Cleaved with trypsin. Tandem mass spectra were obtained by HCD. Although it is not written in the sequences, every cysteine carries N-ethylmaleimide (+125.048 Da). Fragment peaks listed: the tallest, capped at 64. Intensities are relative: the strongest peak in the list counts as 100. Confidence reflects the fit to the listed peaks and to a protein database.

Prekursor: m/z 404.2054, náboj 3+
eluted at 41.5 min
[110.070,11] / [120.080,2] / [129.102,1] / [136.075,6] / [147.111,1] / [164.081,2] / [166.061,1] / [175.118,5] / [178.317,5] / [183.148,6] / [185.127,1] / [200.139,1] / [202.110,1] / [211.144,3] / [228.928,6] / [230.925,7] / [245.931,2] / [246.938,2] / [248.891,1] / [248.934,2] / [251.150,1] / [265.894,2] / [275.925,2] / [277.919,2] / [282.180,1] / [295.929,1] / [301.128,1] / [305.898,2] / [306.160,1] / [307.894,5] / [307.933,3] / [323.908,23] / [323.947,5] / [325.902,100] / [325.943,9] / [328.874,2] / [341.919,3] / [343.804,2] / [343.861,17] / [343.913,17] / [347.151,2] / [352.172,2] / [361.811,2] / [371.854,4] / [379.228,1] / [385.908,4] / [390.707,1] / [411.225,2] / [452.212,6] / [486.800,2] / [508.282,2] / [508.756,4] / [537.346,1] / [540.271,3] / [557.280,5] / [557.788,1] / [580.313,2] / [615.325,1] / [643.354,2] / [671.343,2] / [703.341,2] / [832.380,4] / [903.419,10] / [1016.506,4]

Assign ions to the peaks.
y1 +R	175.118
y2 +M	306.160
y3²⁺ +P	202.110
y4 +H	540.271
y5 +Y	703.341
y5²⁺	352.172
y6 +E	832.380
y7 +A	903.419
y7²⁺	452.212
y8 +L	1016.506
y8²⁺	508.756
y9²⁺ +P	557.280
y9³⁺	371.854
b4	379.228
b5 +E	508.282
b6 +Y	671.343
internal-PLA	282.180
internal-PLAE	411.225
immonium H	110.070
immonium Y	136.075

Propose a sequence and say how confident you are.
PPLAEYHPMR [0.99]